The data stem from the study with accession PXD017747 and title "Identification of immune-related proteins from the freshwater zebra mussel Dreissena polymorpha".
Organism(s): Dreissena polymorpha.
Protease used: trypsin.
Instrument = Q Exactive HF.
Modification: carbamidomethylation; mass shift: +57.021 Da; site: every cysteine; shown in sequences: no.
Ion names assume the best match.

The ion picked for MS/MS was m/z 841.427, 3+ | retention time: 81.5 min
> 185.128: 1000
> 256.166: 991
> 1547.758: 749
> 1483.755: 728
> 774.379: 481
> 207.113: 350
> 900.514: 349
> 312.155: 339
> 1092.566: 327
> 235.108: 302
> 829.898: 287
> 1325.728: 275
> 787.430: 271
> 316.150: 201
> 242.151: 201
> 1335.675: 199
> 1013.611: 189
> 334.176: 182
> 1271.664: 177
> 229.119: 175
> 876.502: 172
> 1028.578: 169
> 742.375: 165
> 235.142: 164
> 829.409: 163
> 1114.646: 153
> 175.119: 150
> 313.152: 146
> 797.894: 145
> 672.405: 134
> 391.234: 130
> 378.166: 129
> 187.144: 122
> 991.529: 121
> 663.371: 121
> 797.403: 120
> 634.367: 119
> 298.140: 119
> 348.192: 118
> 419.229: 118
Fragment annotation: 185.128 -> b2; 207.113 -> internal AY-CO; 229.119 -> internal DI; 235.108 -> internal AY; 242.151 -> internal LQ; 256.166 -> b3; 298.140 -> internal VDT-H2O; 316.150 -> internal VDT; 334.176 -> internal AYV; 348.192 -> internal LAY; 378.166 -> internal YVD; 391.234 -> a4; 419.229 -> b4; 634.367 -> y5; 774.379 -> y13++; 829.409 -> y14-H2O++; 829.898 -> y14-NH3++; 876.502 -> y7; 991.529 -> y8; 1028.578 -> y9-CH4SO; 1092.566 -> y9; 1335.675 -> y11; 1483.755 -> y13-CH4SO; 1547.758 -> y13
Match: ALAYVDTLQPDGWTDIEM[+15.9949]ALRK
Posterior probability: 90%
Close rivals: none
Share of listed intensity explained: 71%; Cleavages seen: 9 of 21; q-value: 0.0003; Source protein: Uncharacterized protein (DPMN_117771, A0A9D4JPL9); Observed mass: 2521.259 Da; Residues the ladder does not order: A1-L2, V5-Q9, P10-D11, G12-W13, I16-E17, M18-K22